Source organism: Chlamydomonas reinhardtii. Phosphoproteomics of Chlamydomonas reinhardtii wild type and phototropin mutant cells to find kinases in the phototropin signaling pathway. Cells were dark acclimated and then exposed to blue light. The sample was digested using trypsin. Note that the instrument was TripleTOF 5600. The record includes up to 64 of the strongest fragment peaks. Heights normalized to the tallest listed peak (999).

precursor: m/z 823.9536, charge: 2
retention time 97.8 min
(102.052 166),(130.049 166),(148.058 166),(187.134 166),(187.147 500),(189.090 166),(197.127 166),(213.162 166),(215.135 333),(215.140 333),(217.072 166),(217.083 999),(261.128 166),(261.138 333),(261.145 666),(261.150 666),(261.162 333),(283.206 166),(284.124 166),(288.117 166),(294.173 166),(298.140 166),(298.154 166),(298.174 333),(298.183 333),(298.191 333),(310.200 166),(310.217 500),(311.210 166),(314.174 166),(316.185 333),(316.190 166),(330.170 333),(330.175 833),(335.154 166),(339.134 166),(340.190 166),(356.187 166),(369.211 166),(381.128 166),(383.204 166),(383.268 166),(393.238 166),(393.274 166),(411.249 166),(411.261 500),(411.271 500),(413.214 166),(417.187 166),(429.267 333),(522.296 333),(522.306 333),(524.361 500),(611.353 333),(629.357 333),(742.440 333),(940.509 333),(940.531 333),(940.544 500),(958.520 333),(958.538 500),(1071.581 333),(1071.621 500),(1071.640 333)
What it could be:
#1 TLTLLEASELVSEIE [99%]
Formula: C72H123N15O28
Matched intensity: 26%
Bond coverage: 8 of 14
Source protein: Uncharacterized protein (CHLRE_13g581650v5, A0A2K3D0E8)
Location: 46-60
Species: Chlamydomonas reinhardtii
Order not shown by the fragments: T1-L2, L5-A7, S8-E9, V11-E13
Fragment matches: 130.049: y1-H2O, 148.058: y1, 187.147: a2, 197.127: b2-H2O, 215.140: b2, 261.145: y2, 288.117: internal-EAS, 298.174: b3-H2O, 316.185: b3, 411.261: b4-H2O, 429.267: b4, 742.440: b7, 940.509: b9-H2O, 958.520: b9, 1071.581: b10